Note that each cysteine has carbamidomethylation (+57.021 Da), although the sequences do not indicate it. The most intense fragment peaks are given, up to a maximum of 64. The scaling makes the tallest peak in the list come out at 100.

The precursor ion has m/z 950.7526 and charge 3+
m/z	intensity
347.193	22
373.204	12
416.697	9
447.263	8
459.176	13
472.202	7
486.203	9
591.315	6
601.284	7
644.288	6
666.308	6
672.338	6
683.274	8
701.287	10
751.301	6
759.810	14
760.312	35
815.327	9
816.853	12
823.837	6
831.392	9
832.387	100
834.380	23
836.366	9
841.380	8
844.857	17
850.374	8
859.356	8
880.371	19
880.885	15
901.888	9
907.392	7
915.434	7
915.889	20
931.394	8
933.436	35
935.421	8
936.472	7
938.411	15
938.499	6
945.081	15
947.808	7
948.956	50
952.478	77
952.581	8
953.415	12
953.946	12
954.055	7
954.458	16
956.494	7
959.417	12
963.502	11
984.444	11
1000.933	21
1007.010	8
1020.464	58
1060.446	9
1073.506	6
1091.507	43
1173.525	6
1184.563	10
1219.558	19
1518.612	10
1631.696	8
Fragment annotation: 347.193 y3 +AEK, 832.387 y7, 416.697 y7++, 933.436 y8 +T, 1020.464 y9 +S, 1091.507 y10 +A, 1219.558 y12 +GA, 931.394 b8, 1060.446 b9 +E, 1173.525 b10 +L, 1518.612 b13 +DDD, 759.810 b13++, 1631.696 b14 +L, 844.857 b15++ +G, 880.371 b16++ +A, 915.889 b17++ +A, 959.417 b18++ +S, 915.434 y8-H2O, 1073.506 y10-H2O, 601.284 y12-H2O++, 1000.933 b19-H2O++, 945.081 precursor-NH3+++, 486.203 int PCEV
Candidate peptides:
  MSAHEDFLELDDDLGAASTPCEVAEK, 90%
Molecular formula: C119H184N30O47S2
Bonds covered: 11 of 25

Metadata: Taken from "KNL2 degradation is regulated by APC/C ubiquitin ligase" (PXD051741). Taxonomy: Arabidopsis thaliana. Experimental condition: extract: IgG bead affinity purification, in-gel tryptic digest. Protease: trypsin. These spectra were measured on maXis.